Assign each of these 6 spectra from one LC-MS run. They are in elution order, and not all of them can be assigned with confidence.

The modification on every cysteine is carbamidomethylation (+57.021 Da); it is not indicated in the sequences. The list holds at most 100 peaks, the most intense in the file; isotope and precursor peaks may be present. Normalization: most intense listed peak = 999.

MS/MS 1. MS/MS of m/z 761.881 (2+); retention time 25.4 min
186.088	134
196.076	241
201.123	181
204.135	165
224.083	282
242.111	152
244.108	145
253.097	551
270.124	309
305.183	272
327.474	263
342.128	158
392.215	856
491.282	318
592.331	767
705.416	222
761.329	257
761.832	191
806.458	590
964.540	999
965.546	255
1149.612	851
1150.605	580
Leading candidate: none found

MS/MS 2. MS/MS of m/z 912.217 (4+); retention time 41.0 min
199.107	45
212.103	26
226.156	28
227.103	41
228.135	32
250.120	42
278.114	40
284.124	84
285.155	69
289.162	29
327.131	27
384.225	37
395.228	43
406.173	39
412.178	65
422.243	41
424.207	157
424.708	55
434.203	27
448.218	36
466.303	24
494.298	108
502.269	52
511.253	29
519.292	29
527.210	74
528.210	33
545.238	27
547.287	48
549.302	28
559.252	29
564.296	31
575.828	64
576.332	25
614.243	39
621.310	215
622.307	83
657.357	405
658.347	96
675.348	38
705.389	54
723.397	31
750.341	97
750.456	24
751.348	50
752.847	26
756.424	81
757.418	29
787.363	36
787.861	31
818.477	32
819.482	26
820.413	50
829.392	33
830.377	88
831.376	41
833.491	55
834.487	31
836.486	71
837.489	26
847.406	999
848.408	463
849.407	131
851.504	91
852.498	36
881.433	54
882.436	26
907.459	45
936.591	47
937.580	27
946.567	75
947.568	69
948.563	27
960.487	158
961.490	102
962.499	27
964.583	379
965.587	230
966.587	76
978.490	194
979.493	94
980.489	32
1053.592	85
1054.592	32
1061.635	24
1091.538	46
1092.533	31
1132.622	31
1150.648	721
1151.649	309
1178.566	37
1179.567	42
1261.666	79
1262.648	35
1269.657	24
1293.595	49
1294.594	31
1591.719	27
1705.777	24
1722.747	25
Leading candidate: KPPNLSITIPPPEKETQAPGEQDSMLPEGFQNR
Match confidence: 90%
Fragment assignments: 289.162 is y2, 564.296 is y4, 621.310 is y5, 847.406 is y7, 424.207 is y7(2+), 960.487 is y8, 1091.538 is y9, 1178.566 is y10, 1293.595 is y11, 226.156 is b2, 750.456 is b7, 851.504 is b8, 964.583 is b9, 1061.635 is b10, 829.392 is y7-18, 830.377 is y7-17, 833.491 is b8-18, 946.567 is b9-18, 936.591 is a9, 284.124 is PGE internal, 422.243 is PPNL internal, 527.210 is PGEQD internal, 549.302 is PPPEK internal, 559.252 is PEGFQ internal, 614.243 is PGEQDS internal, 424.708 is y7(2+) iso1, 528.210 is PGEQD internal iso1, 831.376 is y7-17 iso1, 834.487 is b8-18 iso1, 848.408 is y7 iso1, 849.407 is y7 iso2, 947.568 is b9-18 iso1, 961.490 is y8 iso1, 962.499 is y8 iso2, 965.587 is b9 iso1, 966.587 is b9 iso2, 1092.533 is y9 iso1, 1179.567 is y10 iso1, 1294.594 is y11 iso1

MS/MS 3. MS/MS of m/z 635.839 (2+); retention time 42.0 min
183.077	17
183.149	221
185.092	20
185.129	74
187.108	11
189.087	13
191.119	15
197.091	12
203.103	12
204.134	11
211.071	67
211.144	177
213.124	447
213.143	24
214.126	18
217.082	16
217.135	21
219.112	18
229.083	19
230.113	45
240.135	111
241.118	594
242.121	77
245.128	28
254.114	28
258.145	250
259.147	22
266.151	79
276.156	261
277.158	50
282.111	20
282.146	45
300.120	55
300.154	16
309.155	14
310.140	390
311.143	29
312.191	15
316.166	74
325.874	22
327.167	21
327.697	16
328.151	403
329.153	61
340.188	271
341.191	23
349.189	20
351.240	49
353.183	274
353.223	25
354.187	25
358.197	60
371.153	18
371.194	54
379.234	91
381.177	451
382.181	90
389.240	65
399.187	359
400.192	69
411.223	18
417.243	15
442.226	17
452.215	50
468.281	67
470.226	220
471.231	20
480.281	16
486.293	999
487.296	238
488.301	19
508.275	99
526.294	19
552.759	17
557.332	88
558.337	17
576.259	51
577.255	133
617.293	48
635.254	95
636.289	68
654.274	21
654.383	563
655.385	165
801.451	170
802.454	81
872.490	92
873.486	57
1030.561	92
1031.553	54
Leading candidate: none found

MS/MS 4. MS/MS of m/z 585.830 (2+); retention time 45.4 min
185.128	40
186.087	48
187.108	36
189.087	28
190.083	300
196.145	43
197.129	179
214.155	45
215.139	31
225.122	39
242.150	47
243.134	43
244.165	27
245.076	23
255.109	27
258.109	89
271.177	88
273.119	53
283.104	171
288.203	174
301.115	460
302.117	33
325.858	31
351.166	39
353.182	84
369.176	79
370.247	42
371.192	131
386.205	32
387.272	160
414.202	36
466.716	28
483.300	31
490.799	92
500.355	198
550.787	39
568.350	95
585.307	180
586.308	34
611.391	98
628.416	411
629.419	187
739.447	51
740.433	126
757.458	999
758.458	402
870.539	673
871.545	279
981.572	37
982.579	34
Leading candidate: DGQIEQLVLR
Match confidence: 99%
Fragment assignments: 288.203 is y2, 387.272 is y3, 500.355 is y4, 628.416 is y5, 757.458 is y6, 870.539 is y7, 301.115 is b3, 414.202 is b4, 271.177 is y2-17, 370.247 is y3-17, 611.391 is y5-17, 739.447 is y6-18, 740.433 is y6-17, 981.572 is y8-17, 490.799 is y8-18(2+), 283.104 is b3-18, 273.119 is a3, 386.205 is a4, 186.087 is GQ internal, 214.155 is QI-28 internal, 215.139 is IE-28 internal, 225.122 is IE-18 internal, 242.150 is QI internal, 243.134 is IE internal, 258.109 is EQ internal, 353.182 is QIE-18 internal, 371.192 is QIE internal, 302.117 is b3 iso1, 629.419 is y5 iso1, 758.458 is y6 iso1, 871.545 is y7 iso1, 982.579 is y8-17 iso1

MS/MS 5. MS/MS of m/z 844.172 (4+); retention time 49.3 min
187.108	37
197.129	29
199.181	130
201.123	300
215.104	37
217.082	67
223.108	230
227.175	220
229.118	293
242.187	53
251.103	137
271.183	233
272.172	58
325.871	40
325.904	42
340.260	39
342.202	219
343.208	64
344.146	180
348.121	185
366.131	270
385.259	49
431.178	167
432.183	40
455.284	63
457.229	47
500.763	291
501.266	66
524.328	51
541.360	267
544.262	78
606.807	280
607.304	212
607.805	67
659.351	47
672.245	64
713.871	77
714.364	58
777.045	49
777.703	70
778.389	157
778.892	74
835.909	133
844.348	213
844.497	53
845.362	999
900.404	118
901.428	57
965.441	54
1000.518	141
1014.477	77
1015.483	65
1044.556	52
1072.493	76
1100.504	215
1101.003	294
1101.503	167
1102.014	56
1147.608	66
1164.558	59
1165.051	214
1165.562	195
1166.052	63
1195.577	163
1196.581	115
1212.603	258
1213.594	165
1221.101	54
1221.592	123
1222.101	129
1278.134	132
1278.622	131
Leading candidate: YSDIDIILLKGDVEEDETIPDSEQDIRPR
Match confidence: 90%
Fragment assignments: 272.172 is y2, 541.360 is y4, 271.183 is y4(2+), 1000.518 is y8, 500.763 is y8(2+), 1212.603 is y10, 606.807 is y10(2+), 713.871 is y12(2+), 778.389 is y13(2+), 835.909 is y14(2+), 1014.477 is y17(2+), 1100.504 is y19(2+), 1164.558 is y20(2+), 1221.101 is y21(2+), 251.103 is b2, 366.131 is b3, 524.328 is y4-17, 1195.577 is y10-17, 348.121 is b3-18, 223.108 is a2, 187.108 is DV-28 internal, 199.181 is II-28 internal, 201.123 is DI-28 internal, 215.104 is DV internal, 217.082 is SE internal, 227.175 is II internal, 229.118 is DI internal, 242.187 is LK internal, 340.260 is IIL internal, 342.202 is IDI internal, 344.146 is DID internal, 431.178 is SDID internal, 457.229 is DIDI internal, 672.245 is PDSEQD internal, 343.208 is IDI internal iso1, 432.183 is SDID internal iso1, 501.266 is y8(2+) iso1, 607.304 is y10(2+) iso1, 607.805 is y10(2+) iso2, 778.892 is y13(2+) iso1, 1101.003 is y19(2+) iso1, 1101.503 is y19(2+) iso2, 1102.014 is y19(2+) iso3, 1196.581 is y10-17 iso1

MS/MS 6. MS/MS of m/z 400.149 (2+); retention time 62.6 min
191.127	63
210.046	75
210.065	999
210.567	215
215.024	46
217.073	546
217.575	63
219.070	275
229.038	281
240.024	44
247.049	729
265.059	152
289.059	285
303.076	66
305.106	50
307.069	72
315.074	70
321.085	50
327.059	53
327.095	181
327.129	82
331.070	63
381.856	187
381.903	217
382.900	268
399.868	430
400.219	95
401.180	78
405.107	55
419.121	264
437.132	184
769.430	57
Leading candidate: unidentified

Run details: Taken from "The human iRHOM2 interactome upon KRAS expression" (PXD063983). The sample under study is from Homo sapiens. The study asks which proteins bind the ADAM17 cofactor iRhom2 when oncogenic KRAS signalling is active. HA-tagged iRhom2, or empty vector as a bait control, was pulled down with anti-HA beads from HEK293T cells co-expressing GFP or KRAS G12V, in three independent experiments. Digestion protease: trypsin. Spectra from Q Exactive, fragmentation method HCD.